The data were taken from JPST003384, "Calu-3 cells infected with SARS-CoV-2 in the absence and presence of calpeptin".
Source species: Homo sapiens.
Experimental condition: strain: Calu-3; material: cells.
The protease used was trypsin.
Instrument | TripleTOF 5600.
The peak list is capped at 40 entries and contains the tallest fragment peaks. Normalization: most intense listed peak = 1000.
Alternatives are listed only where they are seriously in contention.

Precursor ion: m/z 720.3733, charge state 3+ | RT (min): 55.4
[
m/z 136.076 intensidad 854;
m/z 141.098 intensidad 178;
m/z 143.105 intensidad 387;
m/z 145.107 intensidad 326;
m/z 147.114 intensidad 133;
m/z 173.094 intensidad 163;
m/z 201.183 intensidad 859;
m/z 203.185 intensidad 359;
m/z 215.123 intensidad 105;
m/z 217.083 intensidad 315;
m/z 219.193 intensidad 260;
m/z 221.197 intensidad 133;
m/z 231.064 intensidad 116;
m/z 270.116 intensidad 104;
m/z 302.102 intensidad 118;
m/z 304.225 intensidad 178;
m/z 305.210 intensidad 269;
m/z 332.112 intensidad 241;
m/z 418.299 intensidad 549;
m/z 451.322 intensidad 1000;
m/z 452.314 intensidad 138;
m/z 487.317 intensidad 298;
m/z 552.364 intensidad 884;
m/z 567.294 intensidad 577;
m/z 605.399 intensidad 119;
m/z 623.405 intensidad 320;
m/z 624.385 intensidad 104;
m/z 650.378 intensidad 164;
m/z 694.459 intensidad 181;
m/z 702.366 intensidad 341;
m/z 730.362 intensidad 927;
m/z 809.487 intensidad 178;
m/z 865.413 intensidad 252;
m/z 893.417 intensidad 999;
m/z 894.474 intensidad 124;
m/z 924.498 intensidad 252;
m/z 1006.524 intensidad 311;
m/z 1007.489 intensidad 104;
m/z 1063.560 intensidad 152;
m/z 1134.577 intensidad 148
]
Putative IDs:
  (+304.21)-LC(+45.99)YYIGATDDAATK(+304.21) (secure, 99%)
Modified residues: an iTRAQ 8-plex tag on the N-terminus, methylthio (MMTS) blocking on C2 and an iTRAQ 8-plex tag on K14
Formula: C81[13C]14H151N21[15N]2O29S2
Theoretical neutral mass: 2158.0900 Da
Matched intensity: 62%
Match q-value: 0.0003
Protein: Mesencephalic astrocyte-derived neurotrophic factor (MANF, P55145)
Residues: 74-87
Order not fixed by the main ion series: G6-A7, D9-A11
Ion assignments:
[
m/z 136.076 intensidad 854 (imm. Y);
m/z 141.098 intensidad 178 (none);
m/z 143.105 intensidad 387 (none);
m/z 145.107 intensidad 326 (none);
m/z 147.114 intensidad 133 (none);
m/z 173.094 intensidad 163 (int(AT));
m/z 201.183 intensidad 859 (none);
m/z 203.185 intensidad 359 (none);
m/z 215.123 intensidad 105 (none);
m/z 217.083 intensidad 315 (int(TD));
m/z 219.193 intensidad 260 (none);
m/z 221.197 intensidad 133 (none);
m/z 231.064 intensidad 116 (int(DD));
m/z 270.116 intensidad 104 (none);
m/z 302.102 intensidad 118 (int(DDA));
m/z 304.225 intensidad 178 (none);
m/z 305.210 intensidad 269 (none);
m/z 332.112 intensidad 241 (int(TDD));
m/z 418.299 intensidad 549 (b1);
m/z 451.322 intensidad 1000 (y1);
m/z 452.314 intensidad 138 (none);
m/z 487.317 intensidad 298 (none);
m/z 552.364 intensidad 884 (y2);
m/z 567.294 intensidad 577 (b2);
m/z 605.399 intensidad 119 (y3-H2O);
m/z 623.405 intensidad 320 (y3);
m/z 624.385 intensidad 104 (none);
m/z 650.378 intensidad 164 (none);
m/z 694.459 intensidad 181 (none);
m/z 702.366 intensidad 341 (a3);
m/z 730.362 intensidad 927 (b3);
m/z 809.487 intensidad 178 (none);
m/z 865.413 intensidad 252 (none);
m/z 893.417 intensidad 999 (b4);
m/z 894.474 intensidad 124 (none);
m/z 924.498 intensidad 252 (y6);
m/z 1006.524 intensidad 311 (b5);
m/z 1007.489 intensidad 104 (none);
m/z 1063.560 intensidad 152 (none);
m/z 1134.577 intensidad 148 (b7)
]